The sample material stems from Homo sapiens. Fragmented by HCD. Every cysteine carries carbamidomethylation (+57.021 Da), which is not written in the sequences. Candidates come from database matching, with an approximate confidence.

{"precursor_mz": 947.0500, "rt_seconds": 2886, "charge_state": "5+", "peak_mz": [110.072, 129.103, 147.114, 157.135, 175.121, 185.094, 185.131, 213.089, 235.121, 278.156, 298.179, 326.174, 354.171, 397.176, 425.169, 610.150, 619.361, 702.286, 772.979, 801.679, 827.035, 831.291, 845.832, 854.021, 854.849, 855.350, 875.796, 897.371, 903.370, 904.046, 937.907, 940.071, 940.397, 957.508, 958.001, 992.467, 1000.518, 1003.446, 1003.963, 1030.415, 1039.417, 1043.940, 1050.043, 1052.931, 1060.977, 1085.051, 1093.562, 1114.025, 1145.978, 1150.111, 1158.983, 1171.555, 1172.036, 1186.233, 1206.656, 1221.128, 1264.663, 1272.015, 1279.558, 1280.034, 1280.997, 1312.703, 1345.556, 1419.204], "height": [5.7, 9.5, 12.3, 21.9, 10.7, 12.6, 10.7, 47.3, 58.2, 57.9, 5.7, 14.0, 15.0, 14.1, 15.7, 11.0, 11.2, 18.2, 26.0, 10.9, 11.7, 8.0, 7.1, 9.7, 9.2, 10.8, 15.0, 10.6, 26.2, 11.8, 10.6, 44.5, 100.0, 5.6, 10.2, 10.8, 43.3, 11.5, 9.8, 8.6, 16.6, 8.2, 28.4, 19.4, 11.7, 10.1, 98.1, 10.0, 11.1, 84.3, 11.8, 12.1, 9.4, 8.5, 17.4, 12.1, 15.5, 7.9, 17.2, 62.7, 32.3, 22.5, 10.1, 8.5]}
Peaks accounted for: {"y(1)": 175.121}
Peptide call: [Carbamyl]-YWAYIYNQPRQSWLKYNDISVTESSWEEVERDSYGGLR, probability 60%; QSETVDQNSDSDEM[Oxidation]LAILKEVSRMSHSSSSDTDINEIHTNHK, probability 10%
Neutral mass: 4730.214 Da